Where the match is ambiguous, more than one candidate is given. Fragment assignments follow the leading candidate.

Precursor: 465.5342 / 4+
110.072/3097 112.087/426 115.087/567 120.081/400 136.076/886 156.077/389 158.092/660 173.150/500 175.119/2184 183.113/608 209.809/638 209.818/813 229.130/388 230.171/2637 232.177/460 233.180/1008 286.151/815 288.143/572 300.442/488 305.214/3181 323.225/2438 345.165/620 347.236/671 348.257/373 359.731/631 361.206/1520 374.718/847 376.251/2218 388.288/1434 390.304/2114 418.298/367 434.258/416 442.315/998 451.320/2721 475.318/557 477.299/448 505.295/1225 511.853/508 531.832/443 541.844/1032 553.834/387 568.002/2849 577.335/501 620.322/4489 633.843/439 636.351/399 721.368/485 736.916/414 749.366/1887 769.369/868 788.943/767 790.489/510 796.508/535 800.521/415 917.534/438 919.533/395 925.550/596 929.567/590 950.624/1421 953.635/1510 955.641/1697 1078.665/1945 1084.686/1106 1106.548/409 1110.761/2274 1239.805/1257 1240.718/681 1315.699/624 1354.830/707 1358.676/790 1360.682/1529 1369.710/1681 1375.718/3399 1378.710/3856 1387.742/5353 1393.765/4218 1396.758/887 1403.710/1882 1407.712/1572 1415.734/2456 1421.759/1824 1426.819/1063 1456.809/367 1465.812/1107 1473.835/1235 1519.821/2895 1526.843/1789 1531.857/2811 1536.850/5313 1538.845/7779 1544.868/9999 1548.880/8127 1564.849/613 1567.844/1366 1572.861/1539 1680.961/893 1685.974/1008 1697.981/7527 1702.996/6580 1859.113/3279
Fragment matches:
* 451.320 = y1 +K[TMTpro]
* 442.315 = y2++ +K[TMTpro]
* 1110.761 = y4 +AR
* 1239.805 = y5 +E
* 1354.830 = y6 +D
* 376.251 = b1 +[TMTpro]-A
* 505.295 = b2 +E
* 620.322 = b3 +D
* 749.366 = b4 +E
* 511.853 = y3-NH3++
* 348.257 = a1
* 477.299 = a2
* 721.368 = a4
* 1859.113 = parent
* 112.087 = immonium R-NH3
* 305.214 = intact tag
Assignment: [TMTpro]-AEDEARK[TMTpro]K[TMTpro]
Estimated confidence: 0.90
Not ruled out: none close
Error: -0.9 ppm
Cleavages seen: 6 of 7
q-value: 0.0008
Protein: Troponin T, cardiac muscle (TNNT2, P45379)
Organism: Homo sapiens
Observed mass: 1858.108 Da
Residues whose order the peaks leave open: A5-R6

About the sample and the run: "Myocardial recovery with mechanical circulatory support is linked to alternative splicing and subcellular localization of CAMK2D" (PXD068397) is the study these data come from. The sample is from Homo sapiens. Proteins were cut into peptides with trypsin. The spectra were recorded on Q Exactive HF-X. Charge deconvolution was applied to those fragments whose charge was readable.